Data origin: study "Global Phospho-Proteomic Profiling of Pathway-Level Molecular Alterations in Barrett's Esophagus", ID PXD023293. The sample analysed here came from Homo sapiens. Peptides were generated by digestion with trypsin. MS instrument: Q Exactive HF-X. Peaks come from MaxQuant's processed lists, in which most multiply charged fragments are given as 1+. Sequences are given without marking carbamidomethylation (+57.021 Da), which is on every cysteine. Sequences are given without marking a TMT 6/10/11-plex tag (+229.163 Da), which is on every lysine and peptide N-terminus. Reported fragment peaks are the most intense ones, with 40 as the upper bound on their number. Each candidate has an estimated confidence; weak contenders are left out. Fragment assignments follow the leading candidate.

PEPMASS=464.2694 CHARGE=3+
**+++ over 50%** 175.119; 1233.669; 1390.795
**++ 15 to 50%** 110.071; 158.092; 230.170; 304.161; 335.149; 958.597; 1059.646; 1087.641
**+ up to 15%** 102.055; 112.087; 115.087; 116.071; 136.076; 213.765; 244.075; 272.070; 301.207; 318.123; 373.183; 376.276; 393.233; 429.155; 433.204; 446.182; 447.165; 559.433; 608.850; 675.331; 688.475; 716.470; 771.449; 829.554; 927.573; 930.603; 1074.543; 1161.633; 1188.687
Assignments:
102.055 E immonium
112.087 R-NH3 immonium
158.092 y1-NH3
175.119 y1
230.170 cleaved tag
304.161 y2
433.204 y3
559.433 a1
608.850 b6^2
675.331 y5
688.475 a2
716.470 b2
829.554 b3
930.603 a4
958.597 b4
1059.646 a5
1087.641 b5
1390.795 precursor
Top candidate: KELEEER - near certain
Molecular formula: C54[13C]8H105N13[15N]2O20
Monoisotopic mass: 1389.7869 Da
Matched intensity: 57%
Cleavages seen: 5 of 6
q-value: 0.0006
Neutral mass: 1389.786 Da
Residues the ladder does not order: K1-E2